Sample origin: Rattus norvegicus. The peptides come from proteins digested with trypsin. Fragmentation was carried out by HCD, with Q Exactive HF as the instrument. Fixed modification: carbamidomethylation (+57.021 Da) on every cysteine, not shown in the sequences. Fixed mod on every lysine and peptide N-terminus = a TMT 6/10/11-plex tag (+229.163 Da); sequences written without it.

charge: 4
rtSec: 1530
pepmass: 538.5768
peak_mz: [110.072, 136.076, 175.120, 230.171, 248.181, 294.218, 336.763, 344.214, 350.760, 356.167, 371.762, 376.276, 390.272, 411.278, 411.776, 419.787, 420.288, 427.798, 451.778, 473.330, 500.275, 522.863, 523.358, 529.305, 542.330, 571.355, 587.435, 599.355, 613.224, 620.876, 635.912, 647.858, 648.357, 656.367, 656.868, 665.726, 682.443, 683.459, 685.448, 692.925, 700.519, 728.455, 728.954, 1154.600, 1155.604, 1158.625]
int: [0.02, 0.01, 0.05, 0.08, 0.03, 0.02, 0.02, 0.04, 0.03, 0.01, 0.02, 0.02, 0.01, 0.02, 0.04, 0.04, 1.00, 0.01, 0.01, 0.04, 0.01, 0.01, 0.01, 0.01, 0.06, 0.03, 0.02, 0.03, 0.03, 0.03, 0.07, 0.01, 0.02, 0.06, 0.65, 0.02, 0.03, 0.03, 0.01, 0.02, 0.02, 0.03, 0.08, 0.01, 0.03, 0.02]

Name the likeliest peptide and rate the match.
{"KLPGGGDNDPPLKR": "99%"}

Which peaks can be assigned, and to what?
175.120,y1
371.762,y4^2
420.288,y5^2
587.435,b1
294.218,b1^2
700.519,b2
350.760,b2^2
427.798,b4^2
542.330,b7^2
599.355,b8^2
656.868,b9^2
411.776,y5-NH3^2
647.858,b9-H2O^2
648.357,b9-NH3^2
230.171,whole tag

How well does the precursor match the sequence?
The error is 0.0 ppm, given a calculated m/z of 538.5768.